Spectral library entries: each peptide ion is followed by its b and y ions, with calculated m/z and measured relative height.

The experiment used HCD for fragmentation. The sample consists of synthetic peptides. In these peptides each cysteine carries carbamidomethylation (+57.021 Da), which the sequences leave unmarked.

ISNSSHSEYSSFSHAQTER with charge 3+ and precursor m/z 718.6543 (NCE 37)
175.1190 26 y1
201.1234 13 b2
371.1855 45 y6²⁺
405.2092 18 y3
414.7016 11 y7²⁺
533.2678 50 y4
604.3049 100 y5
626.2892 11 b6
741.3638 49 y6
764.8368 23 y13²⁺
828.3959 55 y7
842.3639 17 b8
975.4643 17 y8
1005.4272 11 b9
1062.4963 23 y9
1149.5283 18 y10
1312.5917 13 y11
1441.6343 16 y12
1528.6663 20 y13

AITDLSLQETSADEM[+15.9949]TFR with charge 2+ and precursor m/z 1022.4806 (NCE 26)
175.1190 14 y1
185.1284 23 b2
286.1761 7 b3
322.1874 5 y2
401.2031 78 b4
423.2350 13 y3
514.2871 35 b5
570.2704 8 y4
601.3192 39 b6
699.3130 25 y5
714.4033 6 b7
814.3400 29 y6
842.4618 13 b8
885.3771 32 y7
930.4200 6 y16²⁺
971.5044 15 b9
972.4091 60 y8
1073.4568 76 y9
1202.4994 94 y10
1330.5580 100 y11
1443.6421 56 y12
1530.6741 71 y13
1643.7582 7 y14

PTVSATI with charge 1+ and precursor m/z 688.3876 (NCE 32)
132.1019 3 y1
199.1077 100 b2
233.1496 36 y2
298.1761 57 b3
304.1867 5 y3
385.2082 72 b4
391.2187 5 y4
456.2453 42 b5
490.2871 8 y5
557.2930 30 b6
591.3348 1 y6

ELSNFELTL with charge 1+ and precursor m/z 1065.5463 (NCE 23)
233.1496 2 y2
243.1339 3 b2
330.1660 1 b3
346.2336 2 y3
444.2089 8 b4
475.2762 6 y4
591.2773 63 b5
622.3447 11 y5
720.3199 90 b6
736.3876 7 y6
823.4196 11 y7
833.4039 100 b7
934.4517 76 b8

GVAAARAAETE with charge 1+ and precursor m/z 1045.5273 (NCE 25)
228.1343 4 b3
299.1714 8 b4
370.2085 10 b5
526.3096 49 b6
597.3467 14 b7
668.3839 7 b8
676.3260 6 y6
747.3632 7 y7
797.4265 100 b9
818.4003 6 y8
898.4741 43 b10